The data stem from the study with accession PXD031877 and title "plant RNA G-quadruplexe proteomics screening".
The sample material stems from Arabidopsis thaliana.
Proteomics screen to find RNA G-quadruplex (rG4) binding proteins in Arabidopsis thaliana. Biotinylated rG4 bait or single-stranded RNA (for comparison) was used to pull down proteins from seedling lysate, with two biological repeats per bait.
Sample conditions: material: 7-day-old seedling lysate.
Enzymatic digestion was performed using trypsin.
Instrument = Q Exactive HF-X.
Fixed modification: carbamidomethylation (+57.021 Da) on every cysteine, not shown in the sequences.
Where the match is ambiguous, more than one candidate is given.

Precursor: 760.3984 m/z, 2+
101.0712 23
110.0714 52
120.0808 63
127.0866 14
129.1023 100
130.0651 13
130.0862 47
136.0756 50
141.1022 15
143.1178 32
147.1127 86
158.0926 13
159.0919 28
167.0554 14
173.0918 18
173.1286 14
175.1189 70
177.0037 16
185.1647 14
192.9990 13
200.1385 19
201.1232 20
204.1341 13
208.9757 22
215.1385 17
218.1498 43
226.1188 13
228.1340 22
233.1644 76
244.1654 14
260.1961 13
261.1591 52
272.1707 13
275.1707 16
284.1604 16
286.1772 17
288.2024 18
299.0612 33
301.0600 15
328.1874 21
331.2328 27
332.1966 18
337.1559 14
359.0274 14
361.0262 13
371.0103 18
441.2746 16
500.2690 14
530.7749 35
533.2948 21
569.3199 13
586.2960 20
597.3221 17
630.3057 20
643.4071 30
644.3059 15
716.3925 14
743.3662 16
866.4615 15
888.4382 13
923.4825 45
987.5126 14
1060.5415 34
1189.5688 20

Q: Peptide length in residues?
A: It contains 14 residues.

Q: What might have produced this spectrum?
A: FIAQHGSFVSDLAK (confidence 0.99)

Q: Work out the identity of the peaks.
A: 101.0712 = Imm-Q; 110.0714 = Imm-H; 120.0808 = Imm-F; 129.1023 = y1-18; 130.0862 = y1-17; 147.1127 = y1; 200.1385 = y2-18; 201.1232 = y2-17; 218.1498 = y2; 233.1644 = a2; 261.1591 = b2; 331.2328 = y3; 332.1966 = b3; 530.7749 = y10^2+; 533.2948 = y5; 586.2960 = y11-17^2+; 866.4615 = y8; 888.4382 = b8; 923.4825 = y9; 987.5126 = b9; 1060.5415 = y10; 1189.5688 = b11

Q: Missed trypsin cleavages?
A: None.